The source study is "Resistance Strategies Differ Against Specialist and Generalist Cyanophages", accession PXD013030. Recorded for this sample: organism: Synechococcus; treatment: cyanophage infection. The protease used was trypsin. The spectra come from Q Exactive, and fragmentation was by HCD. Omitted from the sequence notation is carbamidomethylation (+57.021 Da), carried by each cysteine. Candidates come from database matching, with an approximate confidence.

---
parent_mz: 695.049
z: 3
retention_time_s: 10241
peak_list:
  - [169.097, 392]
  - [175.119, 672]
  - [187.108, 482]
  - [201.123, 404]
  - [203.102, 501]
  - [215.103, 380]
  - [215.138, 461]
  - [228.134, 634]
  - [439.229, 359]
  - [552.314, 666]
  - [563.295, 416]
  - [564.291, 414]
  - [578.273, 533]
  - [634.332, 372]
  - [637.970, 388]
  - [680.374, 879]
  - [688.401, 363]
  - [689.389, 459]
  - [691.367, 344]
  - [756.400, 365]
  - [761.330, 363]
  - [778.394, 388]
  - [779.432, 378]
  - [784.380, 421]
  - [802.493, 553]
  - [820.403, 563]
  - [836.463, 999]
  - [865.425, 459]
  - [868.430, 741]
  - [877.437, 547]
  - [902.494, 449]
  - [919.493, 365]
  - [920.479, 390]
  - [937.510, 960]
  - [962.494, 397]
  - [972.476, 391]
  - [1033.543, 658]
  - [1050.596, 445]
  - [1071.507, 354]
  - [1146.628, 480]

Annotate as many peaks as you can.
175.119 y1+ | 215.138 internal LT | 228.134 b2+ | 439.229 y3+ | 552.314 y4+ | 680.374 y5+ | 836.463 y7+ | 919.493 y8-H2O+ | 920.479 y8-NH3+ | 937.510 y8+ | 1033.543 b10+ | 1050.596 y9+ | 1146.628 b11+

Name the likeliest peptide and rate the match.
LNEAALHNVALTGVQLTYR
Confidence: 0.99
Competing matches: nothing close

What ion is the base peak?
m/z 836.463 is due to y7+, that is, the last 7 residues (GVQLTYR), charge 1+.

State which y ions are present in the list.
y1, y3, y4, y5, y7, y8 and y9.

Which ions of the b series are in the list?
b2, b10 and b11.

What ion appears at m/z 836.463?
Ion y7+ is the peak at m/z 836.463: the last 7 residues (GVQLTYR), charge 1+.